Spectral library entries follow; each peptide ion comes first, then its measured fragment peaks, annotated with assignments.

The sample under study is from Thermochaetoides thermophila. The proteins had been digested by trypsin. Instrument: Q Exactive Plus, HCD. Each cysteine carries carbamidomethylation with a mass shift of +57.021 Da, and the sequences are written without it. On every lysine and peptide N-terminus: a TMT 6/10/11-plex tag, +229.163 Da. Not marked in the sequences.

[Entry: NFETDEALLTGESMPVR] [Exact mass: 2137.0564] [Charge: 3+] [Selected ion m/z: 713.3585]
102.055   8.4 "Imm-E"
110.071   2.7
115.163   2.3
120.080   6.4 "Imm-F"
136.075   4.5
159.076   2.7 "internal TG"
159.091   1.6
169.097   2.3
169.133   3.2 "internal PV-28"
173.463   2.3
173.472   2.1
175.119   11.1 "y1"
187.071   1.7 "internal GE"
187.144   2.0 "internal LT-28"
197.128   3.9 "internal PV"
199.070   2.0 "internal TD-18"
199.180   3.1 "internal LL-28"
215.138   5.3 "internal LT"
217.081   7.2 "internal TD"
227.175   1.7 "internal LL"
230.169   8.2 "tag ion"
245.076   12.4 "internal DE"
248.180   5.1
254.149   1.7
282.181   1.7
288.118   2.3 "internal TGE"
306.158   2.9
310.665   3.8
343.253   1.8
344.212   4.1 "b1"
346.123   4.5 "internal ETD"
352.183   2.6
354.213   16.0 "y3-17"
371.239   17.7 "y3"
376.275   11.1
409.697   4.2
411.223   2.4
418.702   3.3
465.212   1.7
474.218   4.6
475.343   1.6
483.223   10.6
485.256   2.1 "y4-17"
491.279   7.8 "b2"
502.280   9.9 "y4"
513.333   3.8
518.742   8.9
523.342   2.2
562.336   7.3
572.358   2.8
586.414   2.1
589.312   24.6 "y5"
600.366   7.8
620.323   25.4 "b3"
649.349   2.8
673.411   2.0
682.349   2.4
703.360   3.4 "b4-18"
718.354   16.0 "y6"
721.371   15.9 "b4"
757.366   2.5 "y7-18"
758.359   1.7
762.433   1.7
775.375   71.1 "y7"
782.943   1.6
788.434   12.3
818.386   2.7 "b5-18"
819.376   1.7 "b5-17"
827.378   1.6
828.380   2.5
832.397   3.1
835.390   2.6
836.397   51.3 "b5"
842.493   3.9
858.410   4.6 "y8-18"
876.423   89.4 "y8"
886.408   4.1
901.518   12.6
910.446   1.6
937.445   4.9 "a6"
940.458   1.7
941.465   2.0
955.573   2.8
964.436   2.6
965.439   57.1 "b6"
971.495   10.1 "y9-18"
989.506   38.4 "y9"
1008.482   7.4 "a7"
1014.602   8.1
1018.462   2.8 "b7-18"
1035.474   4.9
1036.476   100.0 "b7"
1084.584   2.7 "y10-18"
1102.592   7.2 "y10"
1121.561   3.4 "a8"
1123.667   7.8
1148.550   1.9
1149.560   36.1 "b8"
1173.628   2.2 "y11"
1262.646   3.0 "b9"
$$$$
Assignment confidence: very high

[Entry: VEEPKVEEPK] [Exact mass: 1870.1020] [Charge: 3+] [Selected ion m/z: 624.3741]
110.071   2.0
156.091   1.4
156.122   1.2
157.133   1.1
158.129   1.4
158.136   1.5
173.149   2.5
173.464   5.2
173.473   1.8
175.119   2.7
175.156   2.9
188.159   1.7
229.118   1.3 "internal VE"
230.170   29.5 "tag ion"
248.180   3.0
295.156   1.5
300.155   3.4
301.242   5.2 "a1"
304.161   2.8
329.238   9.1 "b1"
376.275   4.6 "y1"
386.259   1.2
430.285   2.0 "a2"
441.233   2.2
458.280   9.3 "b2"
473.327   31.4 "y2"
507.321   1.5
521.319   6.6 "b5^2"
527.301   2.0
556.856   3.1
559.328   3.7 "a3"
562.341   1.5 "b6-17^2"
570.380   1.3
570.854   7.9 "b6^2"
571.999   1.4
572.667   1.3
584.360   3.1 "y3-18"
587.323   20.0 "b3"
600.679   1.9
602.369   8.6 "y3"
602.860   2.4
609.328   1.4
609.711   1.3
610.993   4.7
615.345   1.1
617.996   1.4
618.375   5.9 "precursor-18^3"
619.657   2.0
621.378   3.1
621.826   1.3
628.349   3.5
635.375   11.5 "b7^2"
642.398   2.1
642.898   30.6 "y7^2"
649.371   1.8
685.899   5.9
698.417   2.1 "y8-18^2"
699.401   1.7
699.896   27.4 "b8^2"
707.421   8.2 "y8^2"
713.402   1.9 "y4-18"
731.412   8.6 "y4"
744.326   1.3
757.431   4.3
758.422   1.7
762.937   1.6 "y9-18^2"
769.924   1.2
770.415   2.2
771.437   1.7
771.941   14.9 "y9^2"
777.432   1.2
779.933   1.6
784.923   1.3
796.438   3.4
808.444   1.6
809.470   2.0
812.470   4.5 "y5-18"
817.462   1.4
820.916   1.3
821.479   14.8
830.480   5.0 "y5"
834.450   3.3
848.488   6.0
848.992   9.2
856.501   1.3
856.997   26.5
857.496   100.0
871.993   1.6
872.996   1.9
941.516   1.1
958.465   1.3
983.577   1.4
1112.618   1.6
1127.666   4.2
1129.674   3.3
1241.664   3.5
1385.750   1.4
1398.780   2.6 "b8"
1556.854   2.9
1560.874   1.8
$$$$
Assignment confidence: very high

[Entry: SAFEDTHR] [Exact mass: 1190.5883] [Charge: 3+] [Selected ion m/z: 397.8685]
102.055   18.3 "Imm-E"
110.071   44.0 "Imm-H"
112.086   4.5 "Imm-R-17"
115.086   3.0
120.080   89.3 "Imm-F"
133.060   4.4
136.075   5.5
143.117   2.8
156.076   4.1
156.592   13.3 "y2^2"
157.125   5.5
158.092   5.4 "y1-17"
158.612   3.8
170.120   9.7
173.128   13.0
173.470   18.7
175.119   43.3 "y1"
175.155   2.8
176.159   3.2
184.118   10.3
198.110   2.6 "y3-18^2"
199.071   2.5
207.115   8.1 "y3^2"
215.159   4.0
221.095   6.0
225.098   4.6
227.065   3.3
230.170   50.8 "tag ion"
239.113   5.0 "internal TH"
248.180   52.0
251.151   6.2
252.145   5.5
264.630   3.2 "y4^2"
272.171   3.2
278.123   3.0
287.191   3.1
288.165   3.7
288.201   3.3
289.206   8.8 "a1"
295.150   4.6 "y2-17"
295.849   3.2
301.853   9.9
303.222   4.7
308.665   9.2
312.177   16.2 "y2"
317.201   33.8 "b1"
320.144   3.8 "y5-18^2"
323.233   6.8
339.234   2.7
344.183   2.5
344.867   2.9
354.198   3.8
359.212   9.9
360.243   25.7 "a2"
365.236   2.6
367.228   7.1
370.228   6.1 "b2-18"
376.274   30.6
378.741   5.9
381.196   10.6
387.235   3.6
388.238   100.0 "b2"
392.183   9.5
392.739   10.2
394.706   2.5
396.197   3.8 "y3-17"
408.705   4.8
411.551   4.6
413.224   33.2 "y3"
430.286   4.1
438.265   7.0
443.280   2.8
452.275   13.8
458.280   10.5
459.229   4.2
473.226   4.9
473.327   3.0
477.323   5.0
487.306   3.3
487.795   4.8
492.304   2.8
494.759   2.8
496.260   5.3
507.312   17.6 "a3"
510.242   4.4 "y4-18"
511.228   3.3 "y4-17"
516.796   6.8
528.251   31.4 "y4"
530.792   2.9
535.307   37.5 "b3"
537.299   3.8
549.287   4.7
557.348   2.8
575.360   2.5
592.350   4.2
593.354   9.8
639.281   14.8 "y5-18"
657.294   16.4 "y5"
664.351   6.9 "b4"
779.374   10.2 "b5"
$$$$
Assignment confidence: very high